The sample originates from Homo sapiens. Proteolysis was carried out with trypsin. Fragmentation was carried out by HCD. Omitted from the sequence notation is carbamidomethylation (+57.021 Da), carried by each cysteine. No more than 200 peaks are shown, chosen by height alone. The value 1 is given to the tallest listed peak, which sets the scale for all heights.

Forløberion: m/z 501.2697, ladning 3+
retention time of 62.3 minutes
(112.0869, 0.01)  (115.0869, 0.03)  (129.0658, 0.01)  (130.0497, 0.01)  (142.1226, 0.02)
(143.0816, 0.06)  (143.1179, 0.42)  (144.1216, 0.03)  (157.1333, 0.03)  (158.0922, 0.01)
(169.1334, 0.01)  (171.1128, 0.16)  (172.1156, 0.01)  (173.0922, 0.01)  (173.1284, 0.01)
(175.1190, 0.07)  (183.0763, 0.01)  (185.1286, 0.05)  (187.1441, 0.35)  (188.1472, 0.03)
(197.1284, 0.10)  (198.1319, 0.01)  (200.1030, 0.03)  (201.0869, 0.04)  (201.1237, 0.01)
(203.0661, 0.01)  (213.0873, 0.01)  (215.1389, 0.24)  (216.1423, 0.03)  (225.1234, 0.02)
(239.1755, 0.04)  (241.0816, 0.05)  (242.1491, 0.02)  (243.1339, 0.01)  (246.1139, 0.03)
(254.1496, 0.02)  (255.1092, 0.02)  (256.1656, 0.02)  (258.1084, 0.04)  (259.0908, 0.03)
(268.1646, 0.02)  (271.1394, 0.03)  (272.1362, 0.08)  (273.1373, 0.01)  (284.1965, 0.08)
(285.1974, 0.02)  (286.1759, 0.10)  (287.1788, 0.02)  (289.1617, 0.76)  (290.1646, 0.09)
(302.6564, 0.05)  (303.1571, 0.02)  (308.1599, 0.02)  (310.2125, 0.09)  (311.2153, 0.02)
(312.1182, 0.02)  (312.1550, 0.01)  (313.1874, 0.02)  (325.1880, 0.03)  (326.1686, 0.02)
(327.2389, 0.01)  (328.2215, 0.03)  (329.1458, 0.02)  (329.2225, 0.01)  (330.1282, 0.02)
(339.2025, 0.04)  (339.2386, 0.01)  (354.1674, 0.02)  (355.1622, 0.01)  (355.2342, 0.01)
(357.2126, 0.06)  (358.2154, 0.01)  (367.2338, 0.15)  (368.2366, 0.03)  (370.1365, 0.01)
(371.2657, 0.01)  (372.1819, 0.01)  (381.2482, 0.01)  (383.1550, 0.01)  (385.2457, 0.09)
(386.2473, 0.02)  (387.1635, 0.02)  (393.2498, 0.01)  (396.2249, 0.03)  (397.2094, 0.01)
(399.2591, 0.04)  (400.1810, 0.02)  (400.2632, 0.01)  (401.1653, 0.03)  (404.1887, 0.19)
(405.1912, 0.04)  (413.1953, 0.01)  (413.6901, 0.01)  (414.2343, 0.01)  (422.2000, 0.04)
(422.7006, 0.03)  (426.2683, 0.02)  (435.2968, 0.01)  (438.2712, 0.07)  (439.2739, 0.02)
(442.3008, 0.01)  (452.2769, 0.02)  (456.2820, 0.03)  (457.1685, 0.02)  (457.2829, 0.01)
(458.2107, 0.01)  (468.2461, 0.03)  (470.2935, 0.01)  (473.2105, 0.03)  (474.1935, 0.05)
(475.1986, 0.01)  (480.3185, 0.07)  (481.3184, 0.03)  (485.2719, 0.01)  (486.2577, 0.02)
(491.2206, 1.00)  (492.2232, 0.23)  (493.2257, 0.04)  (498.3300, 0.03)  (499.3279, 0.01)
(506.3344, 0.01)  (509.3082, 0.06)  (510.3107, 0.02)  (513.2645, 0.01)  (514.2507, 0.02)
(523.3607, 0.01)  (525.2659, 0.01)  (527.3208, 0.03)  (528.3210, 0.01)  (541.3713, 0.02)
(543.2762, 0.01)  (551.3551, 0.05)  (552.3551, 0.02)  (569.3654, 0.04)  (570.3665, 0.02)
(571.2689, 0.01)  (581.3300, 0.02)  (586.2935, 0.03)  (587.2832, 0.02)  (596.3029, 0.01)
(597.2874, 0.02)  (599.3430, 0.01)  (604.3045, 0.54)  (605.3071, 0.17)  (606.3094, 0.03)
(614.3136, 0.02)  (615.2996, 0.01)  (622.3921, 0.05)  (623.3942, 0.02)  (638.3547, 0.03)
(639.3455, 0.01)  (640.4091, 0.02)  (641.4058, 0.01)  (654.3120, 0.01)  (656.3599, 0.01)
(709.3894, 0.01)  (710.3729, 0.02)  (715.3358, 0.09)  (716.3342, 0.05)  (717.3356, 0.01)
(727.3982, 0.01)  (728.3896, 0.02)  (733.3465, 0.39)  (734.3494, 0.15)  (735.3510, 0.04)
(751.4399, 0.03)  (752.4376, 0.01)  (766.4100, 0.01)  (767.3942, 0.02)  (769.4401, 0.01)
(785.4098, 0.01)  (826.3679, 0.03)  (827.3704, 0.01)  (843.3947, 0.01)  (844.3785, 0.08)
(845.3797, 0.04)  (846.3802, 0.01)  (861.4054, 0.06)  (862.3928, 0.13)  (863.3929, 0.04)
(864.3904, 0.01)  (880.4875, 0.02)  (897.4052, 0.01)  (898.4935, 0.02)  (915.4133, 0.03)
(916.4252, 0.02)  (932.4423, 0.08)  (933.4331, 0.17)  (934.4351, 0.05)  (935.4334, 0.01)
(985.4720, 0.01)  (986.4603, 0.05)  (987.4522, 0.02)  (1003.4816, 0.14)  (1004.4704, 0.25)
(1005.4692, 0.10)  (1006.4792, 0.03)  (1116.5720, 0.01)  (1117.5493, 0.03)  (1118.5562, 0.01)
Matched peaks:
112.0869,imm(R-NH3)
115.0869,internal-AA-CO
143.0816,internal-AA
143.1179,a(2)
144.1216,a(2) 13C
157.1333,internal-IA-CO
158.0922,y(1)-NH3
171.1128,b(2)
172.1156,b(2) 13C
173.0922,internal-AQ[Deamidated]-CO
173.1284,internal-LS-CO
175.1190,y(1)
185.1286,internal-IA
187.1441,internal-IT-CO
188.1472,internal-IT-CO 13C
197.1284,internal-IT-H2O
198.1319,internal-IT-H2O 13C
201.0869,internal-AQ[Deamidated]
201.1237,internal-LS
203.0661,internal-SD
215.1389,internal-IT
216.1423,internal-IT 13C
225.1234,internal-EL-H2O
241.0816,internal-Q[Deamidated]E-H2O
243.1339,internal-EL
246.1139,y(4)++
256.1656,internal-IAA
259.0908,internal-Q[Deamidated]E
268.1646,internal-TIA-H2O
272.1362,y(2)-NH3
273.1373,y(2)-NH3 13C
284.1965,b(3)
285.1974,b(3) 13C
286.1759,internal-TIA
287.1788,internal-TIA 13C
289.1617,y(2)
290.1646,y(2) 13C
302.6564,y(5)++
303.1571,y(5)++ 13C
310.2125,internal-LIT-H2O
311.2153,internal-LIT-H2O 13C
312.1182,internal-AQ[Deamidated]E-H2O
328.2215,internal-LIT
329.2225,internal-LIT 13C
330.1282,internal-AQ[Deamidated]E
357.2126,internal-TIAA
358.2154,internal-TIAA 13C
367.2338,b(4)-H2O
368.2366,b(4)-H2O 13C
385.2457,b(4)
386.2473,b(4) 13C
387.1635,y(3)-NH3
399.2591,internal-ITIA
400.2632,internal-ITIA 13C
401.1653,internal-AAQ[Deamidated]E
404.1887,y(3)
405.1912,y(3) 13C
458.2107,y(8)-H2O++
473.2105,y(4)-H2O
474.1935,y(4)-NH3
475.1986,y(4)-NH3 13C
480.3185,b(5)-H2O
481.3184,b(5)-H2O 13C
491.2206,y(4)
492.2232,y(4) 13C
493.2257,y(4) 13C2
498.3300,b(5)
541.3713,a(6)
551.3551,b(6)-H2O
552.3551,b(6)-H2O 13C
569.3654,b(6)
570.3665,b(6) 13C
586.2935,y(5)-H2O
587.2832,y(5)-NH3
604.3045,y(5)
605.3071,y(5) 13C
606.3094,y(5) 13C2
622.3921,b(7)-H2O
623.3942,b(7)-H2O 13C
640.4091,b(7)
715.3358,y(6)-H2O
716.3342,y(6)-H2O 13C
717.3356,y(6)-H2O 13C2
733.3465,y(6)
734.3494,y(6) 13C
735.3510,y(6) 13C2
751.4399,b(8)-H2O
752.4376,b(8)-H2O 13C
769.4401,b(8)
844.3785,y(7)-H2O
845.3797,y(7)-H2O 13C
846.3802,y(7)-H2O 13C2
862.3928,y(7)
863.3929,y(7) 13C
864.3904,y(7) 13C2
898.4935,b(9)
915.4133,y(8)-H2O
933.4331,y(8)
934.4351,y(8) 13C
935.4334,y(8) 13C2
986.4603,y(9)-H2O
1004.4704,y(9)
1005.4692,y(9) 13C
1006.4792,y(9) 13C2
1117.5493,y(10)
1118.5562,y(10) 13C
Proposed sequence: GLITIAAQ[Deamidated]ELSDNR (moderate) / GLITIAAQELSDNR at M+1 (very low)
Organism: Homo sapiens
Neutral mass: 1500.787 Da